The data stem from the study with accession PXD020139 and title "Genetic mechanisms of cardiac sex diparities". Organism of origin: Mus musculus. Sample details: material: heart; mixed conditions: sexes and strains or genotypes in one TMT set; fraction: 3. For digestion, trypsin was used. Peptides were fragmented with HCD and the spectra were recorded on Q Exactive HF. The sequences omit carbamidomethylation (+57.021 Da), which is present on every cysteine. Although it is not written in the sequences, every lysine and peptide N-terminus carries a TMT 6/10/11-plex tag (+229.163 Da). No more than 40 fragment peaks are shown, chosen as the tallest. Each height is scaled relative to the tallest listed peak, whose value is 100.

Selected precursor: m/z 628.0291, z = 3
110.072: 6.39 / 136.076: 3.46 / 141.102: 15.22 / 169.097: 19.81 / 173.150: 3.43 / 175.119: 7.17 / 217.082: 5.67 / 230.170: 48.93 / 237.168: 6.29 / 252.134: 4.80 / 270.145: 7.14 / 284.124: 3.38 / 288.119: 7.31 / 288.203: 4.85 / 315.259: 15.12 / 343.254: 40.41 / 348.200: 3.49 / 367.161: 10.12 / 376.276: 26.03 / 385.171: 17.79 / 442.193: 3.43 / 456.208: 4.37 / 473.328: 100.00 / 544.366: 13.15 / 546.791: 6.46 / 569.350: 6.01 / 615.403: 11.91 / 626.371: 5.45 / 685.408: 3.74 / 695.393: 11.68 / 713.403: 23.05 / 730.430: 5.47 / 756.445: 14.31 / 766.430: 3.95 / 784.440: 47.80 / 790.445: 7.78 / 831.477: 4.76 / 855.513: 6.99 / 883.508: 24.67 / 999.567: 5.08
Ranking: {"IPEGSAVPATDAAPK": "secure"}
Modifications: only the fixed ones | Elemental formula: C78[13C]8H142N18[15N]2O26 | Calculated mass: 1881.0613 Da | Mass error: +2.2 ppm | Explained intensity: 91% | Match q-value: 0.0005 | Protein match: Septin-9 (Septin9, Q80UG5) | Residues: 173-187 | Protein's organism: Mus musculus
Peaks accounted for: 141.102 int(PA-CO), 169.097 int(PA), 217.082 int(TD), 230.170 whole tag, 237.168 y2²⁺, 252.134 int(PAT-H2O), 270.145 int(PAT), 284.124 int(PEG), 288.119 int(ATD), 315.259 a1, 343.254 b1, 376.276 y1, 385.171 int(PATD), 442.193 int(PEGSA), 456.208 int(PATDA), 473.328 y2, 544.366 y3, 569.350 b3, 615.403 y4, 626.371 b4, 685.408 a5, 695.393 b5-H2O, 713.403 b5, 730.430 y5, 756.445 a6, 766.430 b6-H2O, 784.440 b6, 831.477 y6, 855.513 a7, 883.508 b7, 999.567 y8